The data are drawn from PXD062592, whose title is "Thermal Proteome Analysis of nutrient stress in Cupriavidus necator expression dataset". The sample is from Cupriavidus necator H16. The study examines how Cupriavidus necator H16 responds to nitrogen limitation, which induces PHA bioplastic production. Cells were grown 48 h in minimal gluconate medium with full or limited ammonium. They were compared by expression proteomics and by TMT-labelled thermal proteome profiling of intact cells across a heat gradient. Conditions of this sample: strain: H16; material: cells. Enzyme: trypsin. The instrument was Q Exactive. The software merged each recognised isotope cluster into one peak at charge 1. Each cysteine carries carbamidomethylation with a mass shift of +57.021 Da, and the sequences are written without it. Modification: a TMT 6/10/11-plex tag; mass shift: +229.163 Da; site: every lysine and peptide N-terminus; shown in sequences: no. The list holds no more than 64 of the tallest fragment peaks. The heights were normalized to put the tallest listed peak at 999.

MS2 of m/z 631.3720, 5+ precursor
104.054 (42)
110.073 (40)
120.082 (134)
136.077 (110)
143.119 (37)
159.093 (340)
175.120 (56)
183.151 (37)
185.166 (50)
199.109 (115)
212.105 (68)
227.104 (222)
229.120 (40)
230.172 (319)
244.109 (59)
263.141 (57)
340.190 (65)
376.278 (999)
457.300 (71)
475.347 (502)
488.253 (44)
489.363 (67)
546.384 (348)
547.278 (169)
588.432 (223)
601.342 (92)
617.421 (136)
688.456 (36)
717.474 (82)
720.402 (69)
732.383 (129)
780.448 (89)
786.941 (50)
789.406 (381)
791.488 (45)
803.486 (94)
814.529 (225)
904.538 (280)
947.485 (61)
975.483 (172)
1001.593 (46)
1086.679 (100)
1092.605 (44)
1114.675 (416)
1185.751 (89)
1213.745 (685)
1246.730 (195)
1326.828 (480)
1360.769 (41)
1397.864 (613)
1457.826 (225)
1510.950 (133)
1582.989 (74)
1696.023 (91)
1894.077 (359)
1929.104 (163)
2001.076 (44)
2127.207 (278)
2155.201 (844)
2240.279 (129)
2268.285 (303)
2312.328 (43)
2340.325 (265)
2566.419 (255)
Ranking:
1. MADKPLVLALANPNPEIAPELVK with a sodium ion in place of a proton (+21.982 Da) (unlocalised) [90%]
From protein: Malic enzyme (NAD-binding) (maeA, Q0K6Z3); Position in protein: 292-314; Observed mass: 3151.824 Da
Marked peaks: 104.054 immonium M, 199.109 internal-PE-CO, 212.105 internal-NP, 227.104 internal-PE, 230.172 whole tag, 340.190 internal-PEL, 376.278 y1+, 475.347 y2+, 547.278 b3+, 588.432 y3+, 717.474 y4+, 814.529 y5+, 904.538 b4+, 1001.593 b5+, 1086.679 a6+, 1114.675 b6+, 1185.751 a7+, 1213.745 b7+, 1246.730 y9+, 1326.828 b8+, 1360.769 y10+, 1397.864 b9+, 1457.826 y11+, 1510.950 b10+, 1696.023 b12+, 2127.207 a16+, 2155.201 b16+, 2268.285 b17+